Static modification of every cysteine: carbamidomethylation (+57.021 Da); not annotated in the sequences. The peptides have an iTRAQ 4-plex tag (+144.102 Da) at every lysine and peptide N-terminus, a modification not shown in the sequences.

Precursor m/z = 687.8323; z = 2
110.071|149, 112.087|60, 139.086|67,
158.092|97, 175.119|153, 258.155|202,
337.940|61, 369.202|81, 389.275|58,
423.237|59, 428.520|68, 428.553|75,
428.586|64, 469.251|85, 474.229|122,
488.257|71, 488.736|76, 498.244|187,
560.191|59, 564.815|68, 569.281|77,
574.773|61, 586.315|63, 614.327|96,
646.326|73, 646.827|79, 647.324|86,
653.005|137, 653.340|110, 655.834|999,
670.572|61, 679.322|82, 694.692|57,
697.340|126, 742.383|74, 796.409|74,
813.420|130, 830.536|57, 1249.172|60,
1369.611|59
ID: SHEAQVQEM[Oxidation]R (prob. 99%)
Formula: C52[13C]3H91N18[15N]O20S | Explained intensity: 58% | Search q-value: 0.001 | Protein: Myosin-11 (MYH11, P35749) | Location: 1189-1198 | Measured neutral mass: 1373.650 Da | Order not fixed by the main ion series: S1-H2, Q7-M9
Marked peaks: 655.834 is prec-CH4SO(2+); 258.155 is y2-CH4SO; 498.244 is b3; 175.119 is y1; 110.071 is imm. H; 813.420 is y7-CH4SO; 697.340 is b5; 158.092 is y1-NH3; 614.327 is y5-CH4SO; 679.322 is prec-NH3(2+); 369.202 is b2; 569.281 is b4; 796.409 is b6; 742.383 is y6-CH4SO; 112.087 is imm. R-NH3

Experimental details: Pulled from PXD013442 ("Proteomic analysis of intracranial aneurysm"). In terms of species, the sample is from Homo sapiens. The sample: material: brain vessel tissue; groups in itraq mix: control and three intracranial aneurysm subgroups (pooled). Digestion: trypsin. Fragment spectra were generated by HCD and measured on LTQ Orbitrap.